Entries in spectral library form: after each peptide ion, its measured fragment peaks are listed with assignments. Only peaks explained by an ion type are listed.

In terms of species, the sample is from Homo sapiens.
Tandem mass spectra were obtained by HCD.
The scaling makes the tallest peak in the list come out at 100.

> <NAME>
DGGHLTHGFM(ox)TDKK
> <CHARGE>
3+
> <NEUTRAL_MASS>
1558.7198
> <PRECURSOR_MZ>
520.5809
m/z | интенсивность | отнесение
--- | --- | ---
129.10 | 100.0 | y1-H2O
275.21 | 50.2 | y2
110.07 | 49.4 | imm(H)
147.11 | 36.3 | y1
130.09 | 34.7 | y1-NH3
367.14 | 29.5 | b4
388.18 | 24.2 | b8(2+)
120.08 | 23.1 | imm(F)
339.14 | 21.9 | a4
257.20 | 16.0 | y2-H2O
778.41 | 15.9 | y7-CH4SO
480.22 | 15.6 | b5
195.09 | 15.2 | int. GH
581.27 | 13.5 | b6
574.32 | 13.4 | y5-CH4SO
563.26 | 13.1 | b6-H2O
359.67 | 11.4 | b7(2+)
842.41 | 11.2 | y7
252.11 | 10.6 | int. GGH
461.71 | 10.4 | b9(2+)
775.35 | 10.2 | b8
173.06 | 10.1 | b2
452.23 | 9.8 | a5
251.15 | 9.1 | int. HL
643.27 | 9.0 | b12(2+)
700.32 | 9.0 | b7-H2O
535.23 | 8.3 | b10(2+)
718.33 | 7.8 | b7
244.13 | 7.4 | int. DK
638.32 | 7.2 | y5
239.12 | 6.8 | int. TH
499.25 | 6.6 | precursor-CH4SO(3+)
167.09 | 6.4 | int. GH-CO
922.42 | 6.3 | b9
249.09 | 6.0 | int. M(ox)T
490.24 | 5.8 | y8(2+)
721.39 | 5.5 | y6-CH4SO
482.24 | 5.5 | y13(3+)
$$$$
How sure: 99%

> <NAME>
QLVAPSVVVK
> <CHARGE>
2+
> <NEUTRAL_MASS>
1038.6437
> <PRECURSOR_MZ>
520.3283
m/z | интенсивность | отнесение
--- | --- | ---
628.40 | 100.0 | y6
511.32 | 71.2 | precursor-H2O(2+)
798.51 | 59.8 | y8
699.44 | 58.3 | y7
214.15 | 50.4 | a2
324.19 | 46.9 | b3-NH3
224.14 | 35.1 | b2-H2O
314.70 | 32.7 | y6(2+)
147.11 | 27.6 | y1
383.23 | 25.3 | int. PSVV
242.15 | 21.8 | b2
246.18 | 21.7 | y2
129.10 | 20.9 | y1-H2O
776.46 | 18.4 | b8-H2O
677.40 | 18.2 | b7-H2O
130.09 | 14.9 | y1-NH3
284.16 | 14.2 | int. PSV
323.21 | 13.7 | b3-H2O
345.25 | 13.5 | y3
482.30 | 13.2 | int. PSVVV
394.24 | 13.1 | b4-H2O
341.22 | 10.8 | b3
266.15 | 9.4 | int. PSV-H2O
531.35 | 9.2 | y5
143.12 | 8.5 | int. VA-CO
101.07 | 8.1 | a1
225.12 | 7.5 | b2-NH3
350.22 | 6.3 | y7(2+)
185.09 | 5.5 | int. PS
171.11 | 5.1 | int. VA
578.33 | 4.8 | b6-H2O
444.32 | 4.7 | y4
$$$$
How sure: 99%

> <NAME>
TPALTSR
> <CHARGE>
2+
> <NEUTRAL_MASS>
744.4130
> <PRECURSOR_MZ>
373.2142
m/z | интенсивность | отнесение
--- | --- | ---
547.32 | 100.0 | y5
476.28 | 60.4 | y4
363.20 | 28.8 | y3
322.69 | 28.6 | y6(2+)
171.11 | 19.8 | a2
169.10 | 18.8 | int. PA
141.10 | 15.6 | int. PA-CO
644.37 | 15.4 | y6
175.12 | 12.4 | y1
199.11 | 11.7 | b2
270.15 | 7.4 | b3
346.17 | 5.8 | y3-NH3
262.15 | 5.6 | y2
252.13 | 5.6 | b3-H2O
245.12 | 5.5 | y2-NH3
458.27 | 5.5 | y4-H2O
529.31 | 5.4 | y5-H2O
158.09 | 4.1 | y1-NH3
157.13 | 3.9 | int. AL-CO
530.30 | 3.1 | y5-NH3
282.18 | 2.9 | int. PAL
181.10 | 2.7 | b2-H2O
459.26 | 2.6 | y4-NH3
185.13 | 2.5 | int. AL
345.19 | 2.1 | y3-H2O
313.68 | 2.0 | y6-H2O(2+)
189.09 | 1.8 | int. TS
286.18 | 1.3 | int. ALT
365.22 | 1.1 | b4-H2O
383.23 | 1.1 | b4
112.09 | 1.0 | imm(R-NH3)
215.14 | 1.0 | int. LT
$$$$
How sure: 99%